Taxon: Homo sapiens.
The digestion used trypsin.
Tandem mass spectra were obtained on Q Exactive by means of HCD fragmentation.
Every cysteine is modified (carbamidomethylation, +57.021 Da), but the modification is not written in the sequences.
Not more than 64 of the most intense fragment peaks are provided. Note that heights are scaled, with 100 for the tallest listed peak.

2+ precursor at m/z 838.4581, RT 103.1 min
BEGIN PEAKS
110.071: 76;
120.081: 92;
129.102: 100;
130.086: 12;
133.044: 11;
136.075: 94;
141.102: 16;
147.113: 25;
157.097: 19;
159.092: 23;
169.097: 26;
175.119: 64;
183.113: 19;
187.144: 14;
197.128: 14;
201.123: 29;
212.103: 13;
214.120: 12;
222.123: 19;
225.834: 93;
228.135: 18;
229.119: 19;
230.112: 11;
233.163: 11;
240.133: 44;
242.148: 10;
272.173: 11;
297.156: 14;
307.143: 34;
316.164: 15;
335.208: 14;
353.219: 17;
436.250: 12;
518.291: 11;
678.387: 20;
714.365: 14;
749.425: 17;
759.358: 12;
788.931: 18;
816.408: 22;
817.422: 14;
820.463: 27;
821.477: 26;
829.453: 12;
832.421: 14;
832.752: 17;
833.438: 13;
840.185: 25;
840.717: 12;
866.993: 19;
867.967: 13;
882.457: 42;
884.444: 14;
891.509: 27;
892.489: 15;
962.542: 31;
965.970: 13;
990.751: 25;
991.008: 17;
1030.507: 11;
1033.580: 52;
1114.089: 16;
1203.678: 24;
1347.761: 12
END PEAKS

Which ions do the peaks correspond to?
a2 at 129.10; imm(Y) at 136.08; b2 at 157.10; y1 at 175.12; internal GAT-H2O at 212.10; internal AAA at 214.12; b3 at 228.14; internal GAT at 230.11; internal GIA at 242.15; y6 at 678.39; b9 at 714.37; y7 at 749.43; y18++ at 788.93; y8 at 820.46; p-H2O++ at 829.45; y9 at 891.51; y10 at 962.54; y11 at 1033.58; y13 at 1203.68; y15 at 1347.76

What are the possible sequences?
VGATGSGIAAAAAGLAVYR - 99%